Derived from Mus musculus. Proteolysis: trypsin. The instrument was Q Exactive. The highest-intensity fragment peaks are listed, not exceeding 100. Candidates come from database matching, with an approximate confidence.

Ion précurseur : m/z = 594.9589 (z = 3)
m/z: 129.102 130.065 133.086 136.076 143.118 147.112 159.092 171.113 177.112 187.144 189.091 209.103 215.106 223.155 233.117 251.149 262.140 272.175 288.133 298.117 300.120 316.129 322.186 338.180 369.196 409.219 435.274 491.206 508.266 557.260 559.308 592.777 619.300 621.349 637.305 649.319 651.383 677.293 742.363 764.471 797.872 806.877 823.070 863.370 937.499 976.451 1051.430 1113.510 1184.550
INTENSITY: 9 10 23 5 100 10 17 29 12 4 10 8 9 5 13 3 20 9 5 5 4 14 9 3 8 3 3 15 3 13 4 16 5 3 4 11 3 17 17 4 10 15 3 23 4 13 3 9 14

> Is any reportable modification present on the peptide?
No.

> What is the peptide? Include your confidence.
{"GLEWLAHIWWNDDK": 0.99}

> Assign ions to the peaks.
* 147.112 = y1
* 262.140 = y2
* 491.206 = y4
* 677.293 = y5
* 863.370 = y6
* 976.451 = y7
* 1113.510 = y8
* 557.260 = y8++
* 1184.550 = y9
* 592.777 = y9++
* 649.319 = y10++
* 742.363 = y11++
* 806.877 = y12++
* 171.113 = b2
* 129.102 = y1-H2O
* 797.872 = y12-H2O++
* 143.118 = a2
* 209.103 = internal AH
* 223.155 = internal HI-CO
* 251.149 = internal HI
* 288.133 = internal EW-CO
* 298.117 = internal EW-H2O
* 316.129 = internal EW
* 322.186 = internal LAH
* 435.274 = internal LAHI
* 508.266 = internal WLAH
* 159.092 = immonium W

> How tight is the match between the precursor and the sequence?
theoretical_mz=594.9581; error=+1.3 ppm.

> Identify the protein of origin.
Immunoglobulin heavy variable V8-5 (Ighv8-5, A0A0A6YY60), residues 65 to 78; number of other genes with the same peptide: 1.

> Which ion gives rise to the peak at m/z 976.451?
m/z 976.451 is labelled y7, which refers to the last 7 residues (IWWNDDK), charge 1+.